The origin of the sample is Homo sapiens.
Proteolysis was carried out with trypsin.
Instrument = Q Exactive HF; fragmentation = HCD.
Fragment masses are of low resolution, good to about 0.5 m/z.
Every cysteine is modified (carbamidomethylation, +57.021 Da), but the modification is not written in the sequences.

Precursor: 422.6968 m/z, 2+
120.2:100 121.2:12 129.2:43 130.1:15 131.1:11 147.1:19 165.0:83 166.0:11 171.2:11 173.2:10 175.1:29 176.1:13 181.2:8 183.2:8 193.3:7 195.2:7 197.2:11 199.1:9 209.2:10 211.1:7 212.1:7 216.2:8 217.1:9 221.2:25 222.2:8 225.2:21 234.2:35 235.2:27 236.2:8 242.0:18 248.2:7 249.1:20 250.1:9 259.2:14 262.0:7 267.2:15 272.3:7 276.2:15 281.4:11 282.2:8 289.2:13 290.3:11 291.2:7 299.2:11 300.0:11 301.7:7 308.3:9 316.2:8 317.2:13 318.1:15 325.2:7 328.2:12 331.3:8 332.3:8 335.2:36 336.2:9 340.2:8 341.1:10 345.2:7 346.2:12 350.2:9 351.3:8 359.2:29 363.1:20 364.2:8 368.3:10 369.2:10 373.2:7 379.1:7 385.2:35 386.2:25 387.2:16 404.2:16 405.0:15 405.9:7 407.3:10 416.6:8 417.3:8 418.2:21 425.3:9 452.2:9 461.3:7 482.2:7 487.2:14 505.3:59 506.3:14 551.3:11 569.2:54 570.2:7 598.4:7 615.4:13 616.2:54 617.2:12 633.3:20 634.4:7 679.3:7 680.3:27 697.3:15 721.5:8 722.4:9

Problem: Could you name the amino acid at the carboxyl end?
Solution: Lysine, i.e. K.

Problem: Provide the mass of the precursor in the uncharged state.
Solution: The m/z less the proton mass (1.00728), all multiplied by 2, is 843.379 Da.

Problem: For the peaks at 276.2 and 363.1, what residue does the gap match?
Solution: The gap equals 86.9 and corresponds to serine (S), which has a residue mass of 87.0.

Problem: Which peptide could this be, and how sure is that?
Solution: FQSM(ox)TSK, probability 99%

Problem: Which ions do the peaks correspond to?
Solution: y1 = 147.1; y2 = 234.2; y3 = 335.2; y5 = 569.2; y6 = 697.3; b2 = 276.2; b3 = 363.1; y1-H2O = 129.2; y2-H2O = 216.2; y2-NH3 = 217.1; y3-H2O = 317.2; y5-H2O = 551.3; y6-H2O = 679.3; b2-NH3 = 259.2; b3-H2O = 345.2; b3-NH3 = 346.2; a2 = 248.2; b6-H2O or y6-NH3 = 680.3; y5 iso1 = 570.2